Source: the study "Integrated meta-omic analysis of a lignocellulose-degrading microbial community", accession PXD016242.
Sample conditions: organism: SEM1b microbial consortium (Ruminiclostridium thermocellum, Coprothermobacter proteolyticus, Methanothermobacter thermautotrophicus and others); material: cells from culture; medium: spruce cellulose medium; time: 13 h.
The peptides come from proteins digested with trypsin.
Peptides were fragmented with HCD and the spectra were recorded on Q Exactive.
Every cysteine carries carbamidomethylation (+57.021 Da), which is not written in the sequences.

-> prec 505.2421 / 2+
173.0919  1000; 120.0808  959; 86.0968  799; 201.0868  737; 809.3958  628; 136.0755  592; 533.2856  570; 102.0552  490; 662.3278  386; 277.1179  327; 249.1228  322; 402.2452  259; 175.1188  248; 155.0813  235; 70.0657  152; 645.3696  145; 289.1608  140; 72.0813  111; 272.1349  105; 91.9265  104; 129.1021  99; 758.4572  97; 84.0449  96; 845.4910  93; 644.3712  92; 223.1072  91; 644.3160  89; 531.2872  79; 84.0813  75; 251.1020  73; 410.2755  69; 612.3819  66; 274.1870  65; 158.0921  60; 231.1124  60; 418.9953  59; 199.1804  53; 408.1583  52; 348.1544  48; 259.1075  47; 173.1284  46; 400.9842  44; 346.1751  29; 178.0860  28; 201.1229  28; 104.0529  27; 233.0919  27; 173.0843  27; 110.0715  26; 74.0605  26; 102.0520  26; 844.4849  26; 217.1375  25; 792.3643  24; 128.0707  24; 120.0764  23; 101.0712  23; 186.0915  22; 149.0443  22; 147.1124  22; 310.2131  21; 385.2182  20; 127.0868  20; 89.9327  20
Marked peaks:
175.1188  y1 +R
289.1608  y2 +N
402.2452  y3 +L
533.2856  y4 +M
662.3278  y5 +E
809.3958  y6 +F
201.0868  b2 +AE
348.1544  b3 +F
158.0921  y1-NH3
272.1349  y2-NH3
385.2182  y3-NH3
644.3160  y5-H2O
792.3643  y6-NH3
173.0919  a2
249.1228  int. EF-CO
259.1075  int. EF-H2O
277.1179  int. EF
408.1583  int. FEM
84.0449  Imm-E-H2O
86.0968  Imm-L/I
102.0552  Imm-E
104.0529  Imm-M
120.0808  Imm-F
Leading candidate: AEFEMLNR (99%)
Elemental formula: C43H68N12O14S
Theoretical neutral mass: 1008.4699 Da
Explained intensity: 72%
Backbone bonds with an ion: 6 of 7
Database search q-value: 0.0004
Organism: Coprothermobacter proteolyticus
Measured neutral mass: 1008.470 Da
Order not shown by the fragments: A1-E2